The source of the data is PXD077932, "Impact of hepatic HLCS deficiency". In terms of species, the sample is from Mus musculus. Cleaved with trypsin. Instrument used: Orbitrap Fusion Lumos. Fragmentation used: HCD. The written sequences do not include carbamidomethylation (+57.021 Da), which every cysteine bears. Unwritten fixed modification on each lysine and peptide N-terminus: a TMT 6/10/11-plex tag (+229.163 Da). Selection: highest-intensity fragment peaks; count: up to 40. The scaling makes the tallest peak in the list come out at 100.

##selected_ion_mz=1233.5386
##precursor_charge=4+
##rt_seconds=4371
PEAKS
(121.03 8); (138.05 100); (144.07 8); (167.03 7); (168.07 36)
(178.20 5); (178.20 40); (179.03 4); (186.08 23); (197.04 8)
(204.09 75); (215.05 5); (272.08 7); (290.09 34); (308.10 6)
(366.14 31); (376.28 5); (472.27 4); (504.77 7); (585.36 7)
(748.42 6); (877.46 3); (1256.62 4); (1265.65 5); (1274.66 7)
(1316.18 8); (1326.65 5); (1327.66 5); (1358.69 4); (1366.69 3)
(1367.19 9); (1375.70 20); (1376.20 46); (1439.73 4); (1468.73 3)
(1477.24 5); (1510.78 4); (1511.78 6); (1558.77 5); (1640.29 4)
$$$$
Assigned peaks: HexNAc fragment (138.05), HexNAc fragment (144.07), HexNAc-2H2O (168.07), HexNAc-H2O (186.08), HexNAc (204.09), HexHexNAc (366.14), b3 (472.27), b4 (585.36), b5 (748.42), b6 (877.46), b10 (1326.65), b10 M+1 (1327.66), Y1^2 (1375.70), Y1^2 M+1 (1376.20), b11 (1439.73), Y2^2 (1477.24), b12 (1510.78), b12 M+1 (1511.78)
Peptide: GNALYENTYALAILSNYGTNR plus an N-glycan near 2384 Da; its composition is open
Match confidence: 0.90
Measured neutral mass: 4930.125 Da